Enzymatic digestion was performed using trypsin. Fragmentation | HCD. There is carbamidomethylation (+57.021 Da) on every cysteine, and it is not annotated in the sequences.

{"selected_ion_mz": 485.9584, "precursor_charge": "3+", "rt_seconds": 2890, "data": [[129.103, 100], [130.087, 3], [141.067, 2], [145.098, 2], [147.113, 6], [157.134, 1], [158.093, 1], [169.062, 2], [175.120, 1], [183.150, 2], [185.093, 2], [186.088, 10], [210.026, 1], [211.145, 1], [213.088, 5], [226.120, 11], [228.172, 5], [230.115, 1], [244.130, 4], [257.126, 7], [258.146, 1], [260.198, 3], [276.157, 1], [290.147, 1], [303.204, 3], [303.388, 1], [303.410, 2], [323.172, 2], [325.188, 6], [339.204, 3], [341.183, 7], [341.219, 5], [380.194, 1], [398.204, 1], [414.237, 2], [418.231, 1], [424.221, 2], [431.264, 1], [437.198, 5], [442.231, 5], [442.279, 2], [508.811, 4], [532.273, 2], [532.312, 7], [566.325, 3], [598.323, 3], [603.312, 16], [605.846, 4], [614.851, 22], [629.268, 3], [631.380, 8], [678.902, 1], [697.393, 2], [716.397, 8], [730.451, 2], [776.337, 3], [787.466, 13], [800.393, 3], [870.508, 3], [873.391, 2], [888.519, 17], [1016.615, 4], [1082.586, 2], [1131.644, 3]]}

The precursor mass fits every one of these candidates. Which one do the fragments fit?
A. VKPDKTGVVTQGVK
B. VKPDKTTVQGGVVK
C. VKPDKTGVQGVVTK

VKPDKTGVVTQGVK, candidate A.

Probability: 99%
Peak identities:
m/z 147.11: y1
m/z 303.20: y3
m/z 431.26: y4
m/z 532.31: y5
m/z 631.38: y6
m/z 730.45: y7
m/z 787.47: y8
m/z 888.52: y9
m/z 1016.62: y10
m/z 508.81: y10++
m/z 1131.64: y11
m/z 566.33: y11++
m/z 614.85: y12++
m/z 678.90: y13++
m/z 228.17: b2
m/z 605.85: b12++
m/z 129.10: y1-H2O
m/z 130.09: y1-NH3
m/z 414.24: y4-NH3
m/z 258.15: y5-NH3++
m/z 870.51: y9-H2O
m/z 211.15: b2-NH3
m/z 341.18: internal KPD
m/z 442.23: internal PDKT
m/z 598.32: internal PDKTGV